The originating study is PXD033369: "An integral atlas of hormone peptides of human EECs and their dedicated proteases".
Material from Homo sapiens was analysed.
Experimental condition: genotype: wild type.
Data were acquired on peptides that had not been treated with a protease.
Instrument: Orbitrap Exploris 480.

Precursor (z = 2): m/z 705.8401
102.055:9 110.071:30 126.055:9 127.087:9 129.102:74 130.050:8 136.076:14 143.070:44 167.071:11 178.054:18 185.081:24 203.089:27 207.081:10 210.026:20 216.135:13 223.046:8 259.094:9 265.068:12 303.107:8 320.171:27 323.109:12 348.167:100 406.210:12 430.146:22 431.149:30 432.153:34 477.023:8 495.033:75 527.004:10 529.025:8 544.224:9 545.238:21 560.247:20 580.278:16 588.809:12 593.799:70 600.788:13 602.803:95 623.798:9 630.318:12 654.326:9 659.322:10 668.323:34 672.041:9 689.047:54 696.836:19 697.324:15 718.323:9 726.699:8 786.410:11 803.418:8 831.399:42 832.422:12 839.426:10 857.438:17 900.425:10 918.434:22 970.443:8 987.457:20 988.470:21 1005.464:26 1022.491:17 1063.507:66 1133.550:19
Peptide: [Gln->pyro-Glu]-QVHPDTGISSKAMG
ID confidence: 0.99
Mods: cyclisation to pyroglutamate on the N-terminus
Elemental formula: C59H95N17O21S
Monoisotopic mass: 1409.6609 Da
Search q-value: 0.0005
Neutral mass: 1409.666 Da
Residues the ladder does not order: Q1-V2, P4-D5, T6-G7
Annotated peaks: 110.071 [imm(H)], 207.081 [y2], 216.135 [int. SK], 320.171 [a3], 348.167 [b3], 406.210 [y4], 560.247 [b5], 580.278 [y6], 593.799 [b12-H2O++], 600.788 [y12++], 602.803 [b12++], 659.322 [b13-H2O++], 668.323 [b13++], 696.836 [precursor-H2O++], 697.324 [precursor-NH3++], 718.323 [b7], 831.399 [b8], 900.425 [b9-H2O], 918.434 [b9], 987.457 [b10-H2O], 1005.464 [b10], 1063.507 [y11], 1133.550 [b11]